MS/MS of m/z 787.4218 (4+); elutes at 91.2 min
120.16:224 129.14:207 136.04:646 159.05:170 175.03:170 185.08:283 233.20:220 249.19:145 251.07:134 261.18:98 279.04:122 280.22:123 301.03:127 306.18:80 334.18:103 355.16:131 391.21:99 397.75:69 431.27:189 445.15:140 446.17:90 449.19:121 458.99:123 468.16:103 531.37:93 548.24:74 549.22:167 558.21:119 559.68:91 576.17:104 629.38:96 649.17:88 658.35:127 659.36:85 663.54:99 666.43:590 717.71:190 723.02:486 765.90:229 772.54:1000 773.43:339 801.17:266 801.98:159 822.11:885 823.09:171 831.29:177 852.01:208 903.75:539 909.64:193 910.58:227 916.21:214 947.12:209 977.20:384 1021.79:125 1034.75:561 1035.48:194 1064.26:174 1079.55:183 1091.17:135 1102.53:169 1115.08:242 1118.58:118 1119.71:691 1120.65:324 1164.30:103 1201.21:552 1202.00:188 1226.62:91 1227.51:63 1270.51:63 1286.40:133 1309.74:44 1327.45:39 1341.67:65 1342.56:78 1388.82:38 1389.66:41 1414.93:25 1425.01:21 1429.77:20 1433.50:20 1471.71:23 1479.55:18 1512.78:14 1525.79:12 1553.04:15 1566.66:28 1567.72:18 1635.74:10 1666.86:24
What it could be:
#1 YDPSIGIYGLDFYVVLGRPGFSIADKKR (0.99)
Theoretical neutral mass: 3145.6601 Da
Mass error: -0.6 ppm
Intensity explained: 55%
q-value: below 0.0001
Taxon: Mus musculus
Observed mass: 3145.658 Da
Residues the ladder does not order: Y1-D2, P3-S4, G6-I7, G17-R18, G20-D25
Peak assignments: y1 175.03, y3 431.27, y9 1021.79, y10 1118.58, y12 2+ 666.43, y13 2+ 723.02, y14 2+ 772.54, y15 2+ 822.11, y16 2+ 903.75, y17 2+ 977.20, y18 2+ 1034.75, y19 2+ 1091.17, y20 2+ 1119.71, y21 2+ 1201.21, y21 3+ 801.17, y23 2+ 1286.40, y24 2+ 1342.56, b2 279.04, b5 576.17, b10 1079.55, b12 1341.67, b15 2+ 852.01, b2-H2O 261.18, b4-H2O 445.15, b5-H2O 558.21, a2 251.07, imm. F 120.16, imm. Y 136.04

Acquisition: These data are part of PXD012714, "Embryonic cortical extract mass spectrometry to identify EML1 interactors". The analysed material came from Mus musculus. Experimental condition: strain: Swiss; material: embryonic cerebral cortex lysate; time: embryonic day 13.5; extract: Strep-Tactin pull-down, on-bead tryptic digest. Digestion enzyme: trypsin. MS instrument: Orbitrap Fusion | fragmentation: HCD. MS2 resolution: low (0.5 m/z tolerance).